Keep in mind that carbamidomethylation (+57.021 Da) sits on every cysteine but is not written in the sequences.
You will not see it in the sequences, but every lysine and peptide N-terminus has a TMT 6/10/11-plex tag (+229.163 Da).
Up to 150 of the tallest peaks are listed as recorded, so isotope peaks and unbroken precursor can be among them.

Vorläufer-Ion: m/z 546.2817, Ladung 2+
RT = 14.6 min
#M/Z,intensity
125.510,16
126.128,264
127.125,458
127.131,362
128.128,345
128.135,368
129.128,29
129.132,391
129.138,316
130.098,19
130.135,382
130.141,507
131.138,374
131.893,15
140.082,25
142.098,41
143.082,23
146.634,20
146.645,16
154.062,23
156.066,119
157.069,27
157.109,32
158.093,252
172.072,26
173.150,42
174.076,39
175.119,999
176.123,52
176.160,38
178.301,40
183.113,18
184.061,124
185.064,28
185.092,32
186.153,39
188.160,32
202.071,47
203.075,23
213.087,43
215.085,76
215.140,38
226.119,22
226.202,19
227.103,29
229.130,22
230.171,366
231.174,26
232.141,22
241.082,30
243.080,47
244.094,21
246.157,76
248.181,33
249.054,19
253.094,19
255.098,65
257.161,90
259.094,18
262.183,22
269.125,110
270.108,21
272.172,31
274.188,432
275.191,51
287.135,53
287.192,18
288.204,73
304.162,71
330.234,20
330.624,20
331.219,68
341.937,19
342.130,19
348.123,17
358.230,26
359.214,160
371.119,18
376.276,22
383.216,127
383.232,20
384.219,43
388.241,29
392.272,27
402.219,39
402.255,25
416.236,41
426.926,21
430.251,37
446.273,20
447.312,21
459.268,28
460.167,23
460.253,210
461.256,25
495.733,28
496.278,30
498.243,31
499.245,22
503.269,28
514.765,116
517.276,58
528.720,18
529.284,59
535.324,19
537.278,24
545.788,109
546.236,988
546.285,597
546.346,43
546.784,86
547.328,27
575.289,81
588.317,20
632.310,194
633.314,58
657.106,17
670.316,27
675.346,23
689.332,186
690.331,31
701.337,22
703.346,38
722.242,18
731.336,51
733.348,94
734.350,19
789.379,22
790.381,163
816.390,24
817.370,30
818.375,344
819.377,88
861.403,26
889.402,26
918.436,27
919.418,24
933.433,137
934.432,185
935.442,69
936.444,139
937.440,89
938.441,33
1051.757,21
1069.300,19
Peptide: EASDGEVR - moderate / ETDNEVR - very weak
Neutral mass: 1090.549 Da
Fragment matches under the best match: 126.13 (tag reporter), 127.13 (tag reporter), 127.13 (tag reporter), 128.13 (tag reporter), 128.14 (tag reporter), 129.13 (tag reporter), 129.13 (tag reporter), 129.14 (tag reporter), 130.14 (tag reporter), 130.14 (tag reporter), 131.14 (tag reporter), 157.11 (y1-H2O), 158.09 (y1-NH3), 175.12 (y1), 176.12 (y1 M+1), 230.17 (tag ion), 231.17 (tag ion M+1), 257.16 (y2-NH3), 274.19 (y2), 275.19 (y2 M+1), 331.22 (a1), 359.21 (b1), 402.26 (a2), 430.25 (b2), 460.25 (y4), 461.26 (y4 M+1), 537.28 (parent-H2O 2+), 546.29 (parent 2+), 546.78 (parent 2+ M+1), 632.31 (b4), 633.31 (b4 M+1), 689.33 (b5), 690.33 (b5 M+1), 733.35 (y7), 734.35 (y7 M+1), 790.38 (a6), 818.38 (b6), 819.38 (b6 M+1)

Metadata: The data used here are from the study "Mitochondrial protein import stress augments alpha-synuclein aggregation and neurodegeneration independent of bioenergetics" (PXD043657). The origin of the sample is Mus musculus. Sample details: material: spinal cord, Triton X-100 insoluble fraction; extract: 0.5% Triton X-100 insoluble fraction. Proteins were proteolysed with trypsin. Instrument: Orbitrap Fusion Lumos.